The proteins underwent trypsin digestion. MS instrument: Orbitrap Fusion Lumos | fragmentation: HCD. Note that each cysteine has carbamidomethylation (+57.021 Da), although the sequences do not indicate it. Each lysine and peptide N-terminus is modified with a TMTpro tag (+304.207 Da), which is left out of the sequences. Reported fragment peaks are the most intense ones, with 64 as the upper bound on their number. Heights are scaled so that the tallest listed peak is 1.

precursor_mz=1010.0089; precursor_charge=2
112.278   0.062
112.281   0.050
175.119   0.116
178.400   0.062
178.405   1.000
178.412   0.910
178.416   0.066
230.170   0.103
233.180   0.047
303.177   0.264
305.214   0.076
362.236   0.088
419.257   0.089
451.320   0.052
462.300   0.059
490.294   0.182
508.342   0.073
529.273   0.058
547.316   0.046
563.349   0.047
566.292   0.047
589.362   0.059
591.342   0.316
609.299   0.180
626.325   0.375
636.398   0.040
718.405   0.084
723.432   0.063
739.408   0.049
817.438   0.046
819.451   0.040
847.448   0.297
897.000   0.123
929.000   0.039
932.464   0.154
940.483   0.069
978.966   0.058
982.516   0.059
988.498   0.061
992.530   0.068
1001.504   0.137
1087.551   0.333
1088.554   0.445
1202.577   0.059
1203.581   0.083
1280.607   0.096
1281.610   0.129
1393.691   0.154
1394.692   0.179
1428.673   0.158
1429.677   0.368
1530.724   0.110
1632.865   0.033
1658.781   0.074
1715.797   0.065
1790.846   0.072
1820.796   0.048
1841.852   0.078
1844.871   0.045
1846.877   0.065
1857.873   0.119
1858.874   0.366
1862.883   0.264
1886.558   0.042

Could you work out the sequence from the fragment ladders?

In neutral form, the 2+ precursor at m/z 1010.0089 has a mass of 2018.003 Da.

The y ions, taken from the C-terminus, build up from water plus a proton (19.018):
y1 175.119: +156.101 = R
y2 303.177: +128.058 = Q
y4 529.273: +226.096 = perhaps E + P (order unknown)
y5 626.325: +97.052 = P
y6 739.408: +113.083 = L/I
y8 940.483: +201.075 = perhaps N + S (order unknown)
y9 1087.551: +147.068 = F
y10 1202.577: +115.026 = D
y12 1428.673: +226.096 = perhaps E + P (order unknown)
Last y ion to whole peptide (MH+): 590.34 = an open gap

b ions in order from the N-terminus, measured from a proton (1.007):
b1 362.236: +361.229 = G with the terminal +304.21
b2 419.257: +57.021 = G
b3 490.294: +71.037 = A
b4 591.342: +101.048 = T
b6 817.438: +226.096 = perhaps E + P (order unknown)
b7 932.464: +115.026 = D
b? 1280.607: +348.143 = an open gap
b? 1393.691: +113.084 = L/I

What the steps support is GGAT{226.096}DF{201.075}LP{226.096}QR; they leave the rest open. Any L could be I.

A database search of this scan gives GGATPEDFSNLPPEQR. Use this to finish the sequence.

226.096 = PE (calculated 226.095)
201.075 = SN (calculated 201.075)
226.096 = PE (calculated 226.095)
Peptide mass: 2018.003 Da (calculated).

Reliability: 0.99
Explained peaks:
m/z 175.119: y1+
m/z 303.177: y2+
m/z 305.214: cleaved tag
m/z 362.236: b1+
m/z 419.257: b2+
m/z 462.300: a3+
m/z 490.294: b3+
m/z 529.273: y4+
m/z 563.349: a4+
m/z 591.342: b4+
m/z 609.299: y5-NH3+
m/z 626.325: y5+
m/z 739.408: y6+
m/z 817.438: b6+
m/z 932.464: b7+
m/z 940.483: y8+
m/z 1087.551: y9+
m/z 1088.554: y9+ iso1
m/z 1202.577: y10+
m/z 1203.581: y10+ iso1
m/z 1280.607: b10+
m/z 1281.610: b10+ iso1
m/z 1393.691: b11+
m/z 1394.692: b11+ iso1
m/z 1428.673: y12+